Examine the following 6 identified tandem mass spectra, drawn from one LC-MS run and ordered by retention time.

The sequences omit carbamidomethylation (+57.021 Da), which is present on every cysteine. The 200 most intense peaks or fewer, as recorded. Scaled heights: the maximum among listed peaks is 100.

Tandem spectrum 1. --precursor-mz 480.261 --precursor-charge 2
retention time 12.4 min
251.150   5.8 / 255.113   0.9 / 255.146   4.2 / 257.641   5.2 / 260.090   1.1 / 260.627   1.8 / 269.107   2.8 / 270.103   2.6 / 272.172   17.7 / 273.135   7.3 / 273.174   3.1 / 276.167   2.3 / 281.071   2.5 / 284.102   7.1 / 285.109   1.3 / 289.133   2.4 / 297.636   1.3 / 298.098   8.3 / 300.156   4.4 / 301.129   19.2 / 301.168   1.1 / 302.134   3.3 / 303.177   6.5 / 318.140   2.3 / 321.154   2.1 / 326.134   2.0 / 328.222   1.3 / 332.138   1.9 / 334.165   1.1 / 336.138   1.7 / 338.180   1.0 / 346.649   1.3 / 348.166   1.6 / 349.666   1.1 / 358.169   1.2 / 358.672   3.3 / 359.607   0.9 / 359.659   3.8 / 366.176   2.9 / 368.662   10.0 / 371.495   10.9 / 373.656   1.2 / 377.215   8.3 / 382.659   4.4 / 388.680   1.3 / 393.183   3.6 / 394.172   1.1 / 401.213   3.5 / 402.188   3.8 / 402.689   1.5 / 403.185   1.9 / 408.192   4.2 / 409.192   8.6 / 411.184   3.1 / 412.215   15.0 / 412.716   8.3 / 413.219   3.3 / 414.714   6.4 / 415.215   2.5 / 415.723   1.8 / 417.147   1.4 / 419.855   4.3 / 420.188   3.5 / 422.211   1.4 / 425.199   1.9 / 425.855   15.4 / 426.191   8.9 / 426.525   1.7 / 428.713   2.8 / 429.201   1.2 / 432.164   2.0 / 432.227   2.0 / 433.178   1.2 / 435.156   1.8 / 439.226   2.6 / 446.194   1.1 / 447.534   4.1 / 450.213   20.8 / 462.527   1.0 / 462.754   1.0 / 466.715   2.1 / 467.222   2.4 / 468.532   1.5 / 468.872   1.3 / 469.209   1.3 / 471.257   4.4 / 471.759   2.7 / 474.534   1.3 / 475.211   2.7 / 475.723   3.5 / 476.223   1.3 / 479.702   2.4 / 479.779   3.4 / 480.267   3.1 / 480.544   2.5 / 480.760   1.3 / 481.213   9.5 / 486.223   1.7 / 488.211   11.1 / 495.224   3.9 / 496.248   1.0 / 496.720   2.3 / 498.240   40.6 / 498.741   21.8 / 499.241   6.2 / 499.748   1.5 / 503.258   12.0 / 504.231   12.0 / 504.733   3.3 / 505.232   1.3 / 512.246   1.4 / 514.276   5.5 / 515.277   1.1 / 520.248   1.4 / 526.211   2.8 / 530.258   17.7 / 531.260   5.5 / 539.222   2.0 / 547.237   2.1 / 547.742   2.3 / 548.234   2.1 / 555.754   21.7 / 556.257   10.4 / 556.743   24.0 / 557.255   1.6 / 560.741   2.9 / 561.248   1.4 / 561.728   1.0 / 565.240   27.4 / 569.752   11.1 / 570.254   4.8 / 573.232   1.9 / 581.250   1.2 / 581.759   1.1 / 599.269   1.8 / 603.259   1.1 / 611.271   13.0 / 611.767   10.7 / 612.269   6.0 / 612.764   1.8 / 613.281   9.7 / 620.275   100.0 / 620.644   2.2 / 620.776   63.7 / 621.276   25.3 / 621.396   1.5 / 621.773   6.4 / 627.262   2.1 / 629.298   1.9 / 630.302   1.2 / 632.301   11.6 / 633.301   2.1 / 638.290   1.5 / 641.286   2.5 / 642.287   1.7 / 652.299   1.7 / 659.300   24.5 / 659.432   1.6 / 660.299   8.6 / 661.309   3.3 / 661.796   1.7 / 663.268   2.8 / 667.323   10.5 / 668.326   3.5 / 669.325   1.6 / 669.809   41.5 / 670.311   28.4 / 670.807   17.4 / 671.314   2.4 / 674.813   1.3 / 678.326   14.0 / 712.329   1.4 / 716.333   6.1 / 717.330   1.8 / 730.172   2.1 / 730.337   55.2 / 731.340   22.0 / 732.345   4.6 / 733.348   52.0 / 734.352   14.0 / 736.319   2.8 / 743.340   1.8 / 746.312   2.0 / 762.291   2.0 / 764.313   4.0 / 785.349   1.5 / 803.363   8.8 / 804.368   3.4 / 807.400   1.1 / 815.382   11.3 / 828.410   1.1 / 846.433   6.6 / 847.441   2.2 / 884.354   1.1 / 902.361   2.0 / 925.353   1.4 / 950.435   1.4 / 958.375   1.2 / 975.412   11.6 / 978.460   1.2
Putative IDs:
* LLTEAEQR (prob. 0.90)
Species: Myxococcus xanthus; Observed mass: 958.507 Da; Stretches of unproven order: A5-E6, Q7-R8
Assigned peaks:
y2+	303.18
y4+	503.26
y5+	632.30
y6+	733.35
y7+	846.43
b3+	328.22
y6-H2O++	358.17
y7-H2O++	414.71
precursor-H2O++	471.26
y7-H2O++ M+1	415.22
precursor-H2O++ M+1	471.76
y5+ M+1	633.30
y6+ M+1	734.35
y7+ M+1	847.44
Likely also present: YHMGFSSDHTTR (3+, m/z 480.21): y2+ 276.17, b2+ 301.13, y3+ 377.22, y4+ 514.28, y5+ 629.30, y6+ 716.33, y7+ 803.36, b8+ 925.35, y8+ 950.44

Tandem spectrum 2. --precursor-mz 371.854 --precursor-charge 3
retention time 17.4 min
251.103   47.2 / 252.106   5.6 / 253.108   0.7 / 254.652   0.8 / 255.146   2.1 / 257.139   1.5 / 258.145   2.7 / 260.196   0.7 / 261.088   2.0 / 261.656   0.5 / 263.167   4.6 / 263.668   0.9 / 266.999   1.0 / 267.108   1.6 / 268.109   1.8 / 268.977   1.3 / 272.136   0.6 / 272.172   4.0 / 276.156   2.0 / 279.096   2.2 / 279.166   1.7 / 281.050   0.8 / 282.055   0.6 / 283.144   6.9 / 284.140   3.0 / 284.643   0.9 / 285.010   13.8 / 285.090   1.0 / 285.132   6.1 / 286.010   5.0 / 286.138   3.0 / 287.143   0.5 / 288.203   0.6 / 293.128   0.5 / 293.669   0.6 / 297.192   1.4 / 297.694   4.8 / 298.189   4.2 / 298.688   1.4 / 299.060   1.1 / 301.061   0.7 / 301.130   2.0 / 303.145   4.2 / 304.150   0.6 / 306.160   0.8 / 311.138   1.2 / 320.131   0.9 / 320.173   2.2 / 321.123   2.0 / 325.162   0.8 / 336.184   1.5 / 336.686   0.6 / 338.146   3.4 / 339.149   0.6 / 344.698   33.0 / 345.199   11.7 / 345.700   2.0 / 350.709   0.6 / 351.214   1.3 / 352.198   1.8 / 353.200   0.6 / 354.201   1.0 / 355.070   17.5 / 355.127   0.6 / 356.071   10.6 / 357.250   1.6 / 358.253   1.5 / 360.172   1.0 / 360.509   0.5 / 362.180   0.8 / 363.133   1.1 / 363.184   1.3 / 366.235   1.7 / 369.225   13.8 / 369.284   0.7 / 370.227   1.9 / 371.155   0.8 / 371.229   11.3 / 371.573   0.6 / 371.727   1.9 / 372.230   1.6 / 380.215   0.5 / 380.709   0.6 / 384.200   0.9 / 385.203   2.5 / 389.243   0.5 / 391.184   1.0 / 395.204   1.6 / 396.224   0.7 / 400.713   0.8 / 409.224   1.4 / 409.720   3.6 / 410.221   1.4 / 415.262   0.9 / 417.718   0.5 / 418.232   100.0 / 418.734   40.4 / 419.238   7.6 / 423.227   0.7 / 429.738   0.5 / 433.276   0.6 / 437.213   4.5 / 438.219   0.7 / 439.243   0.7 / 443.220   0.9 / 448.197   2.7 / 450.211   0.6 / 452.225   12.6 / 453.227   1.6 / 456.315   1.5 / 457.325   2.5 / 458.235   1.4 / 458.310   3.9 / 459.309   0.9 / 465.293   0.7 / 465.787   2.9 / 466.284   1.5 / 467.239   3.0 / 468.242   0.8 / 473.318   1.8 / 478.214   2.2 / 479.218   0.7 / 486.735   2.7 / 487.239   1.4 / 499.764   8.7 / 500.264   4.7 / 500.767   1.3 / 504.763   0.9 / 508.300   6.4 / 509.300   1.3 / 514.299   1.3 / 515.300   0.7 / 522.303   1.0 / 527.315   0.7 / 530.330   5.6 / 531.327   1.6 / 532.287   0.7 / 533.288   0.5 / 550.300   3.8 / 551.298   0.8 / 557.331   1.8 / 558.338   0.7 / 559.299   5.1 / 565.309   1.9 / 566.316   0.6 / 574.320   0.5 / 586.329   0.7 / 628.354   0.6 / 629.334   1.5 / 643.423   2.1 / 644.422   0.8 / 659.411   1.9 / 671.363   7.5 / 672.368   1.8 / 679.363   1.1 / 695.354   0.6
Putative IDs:
* DYFYRPPR (prob. 0.99)
Species: Myxococcus xanthus; Observed mass: 1112.540 Da; Stretches of unproven order: P7-R8
Assigned peaks:
y2+	272.17
y3+	369.23
y4++	263.17
y5++	344.70
y6++	418.23
y7++	499.76
b2+	279.10
y2-NH3+	255.15
y3-H2O+	351.21
y3-NH3+	352.20
y4-NH3+	508.30
y4-NH3++	254.65
y5-NH3+	671.36
y5-NH3++	336.18
y6-NH3++	409.72
b2-H2O+	261.09
a2+	251.10
internal-YF-CO	283.14
internal-YF	311.14
internal-YR	320.17
internal-FYR	467.24
a2+ M+1	252.11
a2+ M+2	253.11
y4++ M+1	263.67
y5-NH3++ M+1	336.69
y5++ M+1	345.20
y5++ M+2	345.70
y3-NH3+ M+1	353.20
y3+ M+1	370.23
y6-NH3++ M+1	410.22
y6++ M+1	418.73
y6++ M+2	419.24
internal-FYR M+1	468.24
y7++ M+1	500.26
y7++ M+2	500.77
y4-NH3+ M+1	509.30
y5-NH3+ M+1	672.37

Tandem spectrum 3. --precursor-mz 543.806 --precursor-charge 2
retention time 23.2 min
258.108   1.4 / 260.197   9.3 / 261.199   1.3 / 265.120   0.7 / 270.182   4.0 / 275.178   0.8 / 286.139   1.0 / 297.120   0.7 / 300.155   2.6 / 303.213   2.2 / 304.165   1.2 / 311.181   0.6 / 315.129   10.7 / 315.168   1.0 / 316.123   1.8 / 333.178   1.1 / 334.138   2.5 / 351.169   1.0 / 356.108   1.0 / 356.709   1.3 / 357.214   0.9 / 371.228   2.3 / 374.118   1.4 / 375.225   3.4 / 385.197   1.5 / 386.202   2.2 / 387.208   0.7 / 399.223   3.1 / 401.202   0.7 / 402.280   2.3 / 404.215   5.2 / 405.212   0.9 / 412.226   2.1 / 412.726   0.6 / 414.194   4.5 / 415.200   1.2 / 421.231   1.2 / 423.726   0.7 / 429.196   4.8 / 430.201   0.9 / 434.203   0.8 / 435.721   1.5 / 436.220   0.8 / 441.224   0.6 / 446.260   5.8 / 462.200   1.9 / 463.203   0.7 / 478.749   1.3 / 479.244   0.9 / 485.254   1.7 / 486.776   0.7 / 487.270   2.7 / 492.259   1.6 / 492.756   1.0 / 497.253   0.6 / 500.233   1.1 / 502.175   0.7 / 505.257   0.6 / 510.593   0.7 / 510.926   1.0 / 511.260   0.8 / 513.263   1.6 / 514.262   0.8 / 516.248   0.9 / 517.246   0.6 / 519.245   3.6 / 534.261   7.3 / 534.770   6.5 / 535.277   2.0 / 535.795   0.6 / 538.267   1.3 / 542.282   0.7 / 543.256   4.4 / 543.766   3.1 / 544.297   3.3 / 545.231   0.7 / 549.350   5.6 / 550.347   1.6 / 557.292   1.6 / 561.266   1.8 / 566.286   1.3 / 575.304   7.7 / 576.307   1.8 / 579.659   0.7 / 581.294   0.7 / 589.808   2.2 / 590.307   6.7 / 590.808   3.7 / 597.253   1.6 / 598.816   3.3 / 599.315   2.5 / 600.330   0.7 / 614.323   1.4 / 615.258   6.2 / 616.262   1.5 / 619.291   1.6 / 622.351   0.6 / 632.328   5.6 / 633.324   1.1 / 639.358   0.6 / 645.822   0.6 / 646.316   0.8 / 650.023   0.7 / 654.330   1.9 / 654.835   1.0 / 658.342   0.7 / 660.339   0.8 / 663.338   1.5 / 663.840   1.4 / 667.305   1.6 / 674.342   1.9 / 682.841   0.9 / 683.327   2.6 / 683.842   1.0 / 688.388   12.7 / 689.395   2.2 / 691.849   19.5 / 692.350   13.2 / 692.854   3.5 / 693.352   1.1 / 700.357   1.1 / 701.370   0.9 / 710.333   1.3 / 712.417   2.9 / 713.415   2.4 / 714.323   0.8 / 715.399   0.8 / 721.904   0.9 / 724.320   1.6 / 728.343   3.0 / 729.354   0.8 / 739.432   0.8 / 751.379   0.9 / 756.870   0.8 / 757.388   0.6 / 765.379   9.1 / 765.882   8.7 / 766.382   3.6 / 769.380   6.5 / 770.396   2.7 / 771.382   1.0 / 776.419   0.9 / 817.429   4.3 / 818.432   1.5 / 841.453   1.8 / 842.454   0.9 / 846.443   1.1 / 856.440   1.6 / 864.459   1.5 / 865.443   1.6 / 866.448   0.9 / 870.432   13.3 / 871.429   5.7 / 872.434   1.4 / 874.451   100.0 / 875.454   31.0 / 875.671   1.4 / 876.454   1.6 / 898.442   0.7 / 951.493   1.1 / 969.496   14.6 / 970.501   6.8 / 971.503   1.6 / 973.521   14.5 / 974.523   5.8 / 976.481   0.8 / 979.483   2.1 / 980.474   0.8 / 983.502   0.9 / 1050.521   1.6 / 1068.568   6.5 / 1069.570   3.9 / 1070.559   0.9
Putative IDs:
* LVGEIEADLK (prob. 0.99)
Species: Myxococcus xanthus; Observed mass: 1085.597 Da; Stretches of unproven order: L9-K10
Assigned peaks:
y2+	260.20
y3+	375.23
y4+	446.26
y5+	575.30
y6+	688.39
y7+	817.43
y8+	874.45
y9+	973.52
b3+	270.18
b4+	399.22
y3-H2O+	357.21
y5-H2O+	557.29
y8-H2O+	856.44
y9-NH3++	478.75
a4+	371.23
internal-VGE	286.14
internal-GEI	300.16
internal-GEIE	429.20
y2+ M+1	261.20
internal-GEIE M+1	430.20
y5+ M+1	576.31
y6+ M+1	689.40
y7+ M+1	818.43
y8+ M+1	875.45
y8+ M+2	876.45
y9+ M+1	974.52
Likely also present: VFGEQVVTHLDAEGK (3+, m/z 543.61): b3+ 304.17, y3+ 333.18, y4+ 404.22, y5+ 519.25, b5+ 561.27, y6+ 632.33, b6+ 660.34, y7+ 769.38, y8+ 870.43, y9+ 969.50, y10+ 1068.57

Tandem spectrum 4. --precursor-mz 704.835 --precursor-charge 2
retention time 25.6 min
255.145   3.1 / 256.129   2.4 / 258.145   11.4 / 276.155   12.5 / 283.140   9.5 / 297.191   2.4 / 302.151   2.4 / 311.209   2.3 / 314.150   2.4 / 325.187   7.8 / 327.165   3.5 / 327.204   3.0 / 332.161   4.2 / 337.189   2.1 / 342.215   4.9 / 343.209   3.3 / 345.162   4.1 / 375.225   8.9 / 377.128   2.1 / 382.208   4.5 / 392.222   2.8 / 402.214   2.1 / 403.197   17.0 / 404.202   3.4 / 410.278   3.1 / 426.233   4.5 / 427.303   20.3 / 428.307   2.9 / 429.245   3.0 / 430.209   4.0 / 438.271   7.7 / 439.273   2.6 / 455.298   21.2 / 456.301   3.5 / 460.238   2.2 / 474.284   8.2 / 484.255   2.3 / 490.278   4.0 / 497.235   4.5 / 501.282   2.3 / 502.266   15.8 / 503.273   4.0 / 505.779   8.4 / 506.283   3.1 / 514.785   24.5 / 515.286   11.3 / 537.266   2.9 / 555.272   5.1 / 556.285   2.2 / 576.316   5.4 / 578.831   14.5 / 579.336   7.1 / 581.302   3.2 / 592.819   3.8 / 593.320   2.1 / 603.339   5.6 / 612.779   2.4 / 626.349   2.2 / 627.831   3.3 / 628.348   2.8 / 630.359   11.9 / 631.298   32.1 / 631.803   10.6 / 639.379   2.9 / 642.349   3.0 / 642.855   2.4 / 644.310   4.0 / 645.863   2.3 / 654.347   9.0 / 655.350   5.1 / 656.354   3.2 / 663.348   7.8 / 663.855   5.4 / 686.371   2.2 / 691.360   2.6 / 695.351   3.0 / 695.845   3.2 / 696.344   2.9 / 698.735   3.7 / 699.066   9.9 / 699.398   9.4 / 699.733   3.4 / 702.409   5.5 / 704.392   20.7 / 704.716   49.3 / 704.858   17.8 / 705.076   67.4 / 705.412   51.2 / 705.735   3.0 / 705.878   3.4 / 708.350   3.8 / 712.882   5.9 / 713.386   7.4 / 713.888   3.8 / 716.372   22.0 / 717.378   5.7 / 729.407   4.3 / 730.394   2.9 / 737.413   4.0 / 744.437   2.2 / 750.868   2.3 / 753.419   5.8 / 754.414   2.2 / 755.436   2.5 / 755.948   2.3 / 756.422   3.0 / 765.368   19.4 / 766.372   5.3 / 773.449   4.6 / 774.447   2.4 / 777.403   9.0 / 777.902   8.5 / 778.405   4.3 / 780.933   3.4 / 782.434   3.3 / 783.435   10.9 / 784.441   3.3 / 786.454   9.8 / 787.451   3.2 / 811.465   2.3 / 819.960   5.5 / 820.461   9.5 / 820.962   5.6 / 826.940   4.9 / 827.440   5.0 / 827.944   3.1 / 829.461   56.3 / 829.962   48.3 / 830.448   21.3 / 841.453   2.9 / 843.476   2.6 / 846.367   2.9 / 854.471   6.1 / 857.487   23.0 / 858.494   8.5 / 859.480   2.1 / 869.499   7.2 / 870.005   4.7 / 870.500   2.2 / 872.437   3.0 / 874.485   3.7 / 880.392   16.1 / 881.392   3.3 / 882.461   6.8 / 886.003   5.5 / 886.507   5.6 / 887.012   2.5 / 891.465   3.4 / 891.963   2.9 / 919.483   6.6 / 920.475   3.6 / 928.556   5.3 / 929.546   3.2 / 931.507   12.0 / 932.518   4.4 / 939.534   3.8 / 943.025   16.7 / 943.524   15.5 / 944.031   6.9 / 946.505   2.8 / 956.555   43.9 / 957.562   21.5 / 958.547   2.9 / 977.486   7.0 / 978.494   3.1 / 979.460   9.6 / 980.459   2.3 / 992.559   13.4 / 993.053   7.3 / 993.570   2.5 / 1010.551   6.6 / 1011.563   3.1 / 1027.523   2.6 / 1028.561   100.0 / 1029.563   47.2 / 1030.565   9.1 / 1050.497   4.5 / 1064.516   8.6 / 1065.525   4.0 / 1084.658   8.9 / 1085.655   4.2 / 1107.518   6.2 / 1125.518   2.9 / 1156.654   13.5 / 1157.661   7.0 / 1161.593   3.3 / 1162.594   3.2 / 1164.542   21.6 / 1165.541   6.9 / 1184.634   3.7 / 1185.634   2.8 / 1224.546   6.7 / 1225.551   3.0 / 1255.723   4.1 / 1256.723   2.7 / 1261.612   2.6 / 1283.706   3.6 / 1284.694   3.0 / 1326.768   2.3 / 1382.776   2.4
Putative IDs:
* FPGGAVDGPSYWR (prob. 0.90)
Species: Myxococcus xanthus; Observed mass: 1407.655 Da; Stretches of unproven order: P9-R13
Assigned peaks:
y5+	708.35
y6+	765.37
y7+	880.39
y8+	979.46
y9+	1050.50
y10+	1107.52
y11+	1164.54
y12++	631.30
b3+	302.15
b5+	430.21
b7+	644.31
a5+	402.21
y12++ M+1	631.80
y6+ M+1	766.37
y7+ M+1	881.39
y8+ M+1	980.46
y11+ M+1	1165.54

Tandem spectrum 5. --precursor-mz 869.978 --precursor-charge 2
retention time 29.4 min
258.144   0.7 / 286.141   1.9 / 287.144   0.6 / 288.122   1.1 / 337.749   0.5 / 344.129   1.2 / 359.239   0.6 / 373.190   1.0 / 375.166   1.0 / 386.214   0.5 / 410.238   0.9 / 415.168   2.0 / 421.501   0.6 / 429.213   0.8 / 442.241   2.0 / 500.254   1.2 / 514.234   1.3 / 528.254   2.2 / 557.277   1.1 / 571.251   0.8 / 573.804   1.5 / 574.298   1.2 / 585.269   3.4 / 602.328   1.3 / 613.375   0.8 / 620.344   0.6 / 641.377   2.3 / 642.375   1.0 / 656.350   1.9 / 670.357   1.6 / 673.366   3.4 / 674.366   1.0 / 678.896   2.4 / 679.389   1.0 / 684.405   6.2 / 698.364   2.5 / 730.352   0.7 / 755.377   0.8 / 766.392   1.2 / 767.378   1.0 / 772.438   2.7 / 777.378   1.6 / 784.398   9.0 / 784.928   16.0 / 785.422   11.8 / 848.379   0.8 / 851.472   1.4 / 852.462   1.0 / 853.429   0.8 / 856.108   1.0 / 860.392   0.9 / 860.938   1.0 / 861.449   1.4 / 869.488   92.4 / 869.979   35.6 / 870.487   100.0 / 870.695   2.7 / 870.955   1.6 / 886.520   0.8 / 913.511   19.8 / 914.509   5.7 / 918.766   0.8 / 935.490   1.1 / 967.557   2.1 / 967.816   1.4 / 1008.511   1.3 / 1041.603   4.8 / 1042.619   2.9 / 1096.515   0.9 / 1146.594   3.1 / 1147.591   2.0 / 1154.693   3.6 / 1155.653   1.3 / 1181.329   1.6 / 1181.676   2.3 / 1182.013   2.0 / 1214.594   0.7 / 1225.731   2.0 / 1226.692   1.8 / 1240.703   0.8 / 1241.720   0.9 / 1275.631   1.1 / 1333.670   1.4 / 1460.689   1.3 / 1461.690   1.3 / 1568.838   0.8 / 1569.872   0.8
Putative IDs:
* GLPDMALKPLTQAVER (prob. 0.90)
Species: Myxococcus xanthus; Observed mass: 1737.941 Da; Stretches of unproven order: G1-L2, P3-D4, P9-T11, Q12-R16
Assigned peaks:
y5+	602.33
y8+	913.51
y9+	1041.60
y10+	1154.69
y11+	1225.73
y11++	613.38
y12++	678.90
y14+	1568.84
y14++	784.93
b5+	514.23
b6+	585.27
b7+	698.36
a6+	557.28
a7+	670.36
precursor++	869.98
internal-PDM	344.13
internal-PDMA	415.17
internal-PDMAL	528.25
internal-PDMALK	656.35
y14++ M+1	785.42
y8+ M+1	914.51

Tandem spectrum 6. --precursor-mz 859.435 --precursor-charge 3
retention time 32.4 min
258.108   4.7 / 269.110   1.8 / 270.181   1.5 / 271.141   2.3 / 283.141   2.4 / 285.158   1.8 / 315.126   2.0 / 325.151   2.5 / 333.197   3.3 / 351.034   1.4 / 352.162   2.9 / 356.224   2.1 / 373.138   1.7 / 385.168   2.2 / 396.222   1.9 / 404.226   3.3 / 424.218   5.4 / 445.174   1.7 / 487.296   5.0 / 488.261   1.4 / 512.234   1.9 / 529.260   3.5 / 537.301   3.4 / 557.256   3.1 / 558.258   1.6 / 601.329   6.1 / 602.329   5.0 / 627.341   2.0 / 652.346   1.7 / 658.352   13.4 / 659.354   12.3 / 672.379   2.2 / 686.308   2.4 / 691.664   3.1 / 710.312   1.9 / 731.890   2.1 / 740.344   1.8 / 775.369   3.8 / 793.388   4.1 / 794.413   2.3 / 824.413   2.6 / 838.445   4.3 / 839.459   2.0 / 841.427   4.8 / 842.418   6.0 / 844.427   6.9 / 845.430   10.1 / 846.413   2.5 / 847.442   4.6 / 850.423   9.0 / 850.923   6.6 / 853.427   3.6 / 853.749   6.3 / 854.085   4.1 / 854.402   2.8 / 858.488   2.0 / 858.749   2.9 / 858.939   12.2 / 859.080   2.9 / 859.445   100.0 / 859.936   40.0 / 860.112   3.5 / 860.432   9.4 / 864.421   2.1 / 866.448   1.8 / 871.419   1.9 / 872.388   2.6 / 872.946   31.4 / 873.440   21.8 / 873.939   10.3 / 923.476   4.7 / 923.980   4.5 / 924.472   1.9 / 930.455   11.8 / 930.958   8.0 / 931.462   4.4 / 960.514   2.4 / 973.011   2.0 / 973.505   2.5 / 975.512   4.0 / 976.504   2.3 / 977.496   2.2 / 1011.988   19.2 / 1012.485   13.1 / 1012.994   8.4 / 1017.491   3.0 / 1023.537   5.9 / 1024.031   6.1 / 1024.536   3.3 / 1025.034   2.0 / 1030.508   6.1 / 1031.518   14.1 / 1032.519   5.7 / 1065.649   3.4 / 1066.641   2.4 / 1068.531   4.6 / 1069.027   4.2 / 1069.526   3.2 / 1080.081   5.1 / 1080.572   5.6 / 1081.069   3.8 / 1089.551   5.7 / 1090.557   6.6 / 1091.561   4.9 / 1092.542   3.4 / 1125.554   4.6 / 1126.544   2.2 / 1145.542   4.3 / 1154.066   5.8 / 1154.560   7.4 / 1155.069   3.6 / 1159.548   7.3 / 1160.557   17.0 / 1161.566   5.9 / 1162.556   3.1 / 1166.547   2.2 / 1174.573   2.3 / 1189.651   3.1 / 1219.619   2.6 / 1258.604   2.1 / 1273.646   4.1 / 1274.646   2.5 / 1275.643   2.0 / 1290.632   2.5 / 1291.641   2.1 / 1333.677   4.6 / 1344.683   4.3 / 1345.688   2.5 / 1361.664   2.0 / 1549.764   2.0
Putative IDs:
* LGVGNLYDPGEIEMLHHVDQALR (prob. 0.99)
Species: Myxococcus xanthus; Observed mass: 2575.283 Da; Stretches of unproven order: L1-V3, G10-E13, M14-L15, H17-D19, Q20-R23
Assigned peaks:
y4+	487.30
y7+	838.45
y8+	975.51
y8++	488.26
y10+	1219.62
y14++	824.41
y15++	872.95
y16++	930.46
y17++	1011.99
y18++	1068.53
y19++	1125.55
y20++	1154.07
b3+	270.18
y15-NH3++	864.42
y20-NH3++	1145.54
b5-NH3+	424.22
b6-NH3+	537.30
precursor-H2O+++	853.43
precursor-NH3+++	853.75
internal-VGN	271.14
internal-GNL	285.16
internal-HVD	352.16
precursor-NH3+++ M+1	854.09
y15++ M+1	873.44
y15++ M+2	873.94
y16++ M+1	930.96
y16++ M+2	931.46
y17++ M+1	1012.49
y17++ M+2	1012.99
y18++ M+1	1069.03
y18++ M+2	1069.53
y20++ M+1	1154.56
y20++ M+2	1155.07

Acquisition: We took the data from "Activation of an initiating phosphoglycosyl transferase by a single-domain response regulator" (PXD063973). This one is from Myxococcus xanthus DK 1622. The sample: strain: DK1622 background; material: cells. Cleaved with trypsin. Run on Orbitrap Exploris 480, fragmented with HCD.